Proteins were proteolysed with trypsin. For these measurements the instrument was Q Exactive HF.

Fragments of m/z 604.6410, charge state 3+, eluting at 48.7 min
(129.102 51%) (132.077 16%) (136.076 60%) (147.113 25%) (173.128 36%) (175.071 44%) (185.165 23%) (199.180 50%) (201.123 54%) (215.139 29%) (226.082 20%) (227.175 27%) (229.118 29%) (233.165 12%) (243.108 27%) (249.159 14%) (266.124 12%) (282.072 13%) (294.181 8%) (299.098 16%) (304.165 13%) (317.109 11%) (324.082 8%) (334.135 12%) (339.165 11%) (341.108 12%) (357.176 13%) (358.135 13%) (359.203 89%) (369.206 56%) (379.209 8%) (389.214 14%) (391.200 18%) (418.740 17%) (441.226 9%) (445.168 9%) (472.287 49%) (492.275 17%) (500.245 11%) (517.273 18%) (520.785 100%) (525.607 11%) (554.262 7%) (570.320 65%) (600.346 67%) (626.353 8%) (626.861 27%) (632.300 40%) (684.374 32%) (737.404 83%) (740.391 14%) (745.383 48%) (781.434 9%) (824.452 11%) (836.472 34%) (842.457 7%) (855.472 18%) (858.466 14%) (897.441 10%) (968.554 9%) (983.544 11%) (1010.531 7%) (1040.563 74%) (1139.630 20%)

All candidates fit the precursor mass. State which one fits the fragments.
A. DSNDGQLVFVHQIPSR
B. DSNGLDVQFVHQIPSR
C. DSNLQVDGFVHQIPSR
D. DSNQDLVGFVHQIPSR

The peptide is DSNQDLVGFVHQIPSR (D).

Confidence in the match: confident
Assigned peaks:
359.20 y3+
472.29 y4+
600.35 y5+
737.40 y6+
369.21 y6++
836.47 y7+
418.74 y7++
983.54 y8+
492.28 y8++
1040.56 y9+
520.79 y9++
1139.63 y10+
570.32 y10++
626.86 y11++
684.37 y12++
317.11 b3+
445.17 b4+
299.10 b3-H2O+
175.07 a2+
201.12 internal DL-CO
229.12 internal DL
243.11 internal NQ
266.12 internal HQ
304.17 internal VGF
357.18 internal QDL
358.14 internal NQD
379.21 internal HQI
441.23 internal GFVH